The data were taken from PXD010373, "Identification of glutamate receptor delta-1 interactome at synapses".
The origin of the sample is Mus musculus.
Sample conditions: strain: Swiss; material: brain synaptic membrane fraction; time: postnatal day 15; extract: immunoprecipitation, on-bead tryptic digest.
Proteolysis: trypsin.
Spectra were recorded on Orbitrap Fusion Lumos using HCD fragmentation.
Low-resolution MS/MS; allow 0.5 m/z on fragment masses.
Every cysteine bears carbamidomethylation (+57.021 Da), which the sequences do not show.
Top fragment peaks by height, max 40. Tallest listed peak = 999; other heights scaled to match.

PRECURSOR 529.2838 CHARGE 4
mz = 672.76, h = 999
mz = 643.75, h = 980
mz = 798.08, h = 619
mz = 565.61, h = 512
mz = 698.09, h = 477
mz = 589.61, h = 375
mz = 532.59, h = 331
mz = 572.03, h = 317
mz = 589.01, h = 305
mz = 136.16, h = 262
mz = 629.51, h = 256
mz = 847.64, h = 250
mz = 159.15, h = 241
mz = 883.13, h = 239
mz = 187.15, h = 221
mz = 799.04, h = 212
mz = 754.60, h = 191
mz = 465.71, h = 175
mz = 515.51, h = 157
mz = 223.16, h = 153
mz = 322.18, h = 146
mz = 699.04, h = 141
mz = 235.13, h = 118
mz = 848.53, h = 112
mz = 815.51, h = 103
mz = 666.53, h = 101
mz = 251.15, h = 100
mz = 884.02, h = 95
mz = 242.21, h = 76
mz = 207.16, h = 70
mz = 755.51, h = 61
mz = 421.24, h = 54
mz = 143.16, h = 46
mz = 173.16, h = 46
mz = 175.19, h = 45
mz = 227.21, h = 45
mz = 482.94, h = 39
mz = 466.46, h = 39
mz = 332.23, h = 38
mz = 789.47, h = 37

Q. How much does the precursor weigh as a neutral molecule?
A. Subtract 1.00728 from the m/z and multiply the result by 4: 2113.106 Da.

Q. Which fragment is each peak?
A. 136.16 immonium Y | 159.15 a2 | 175.19 y1 | 187.15 b2 | 322.18 a3 | 332.23 b3-H2O | 421.24 b4 | 465.71 y12 3+ | 515.51 y9 2+ | 532.59 y14 3+ | 565.61 y15 3+ | 572.03 y10 2+ | 589.01 y16 3+ | 629.51 y11 2+ | 643.75 y17 3+ | 672.76 y18 3+ | 698.09 y12 2+ | 754.60 y13 2+ | 798.08 y14 2+ | 847.64 y15 2+ | 883.13 y16 2+

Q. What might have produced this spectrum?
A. VSYAVSLHDLPARPTAFNR (confidence 0.99)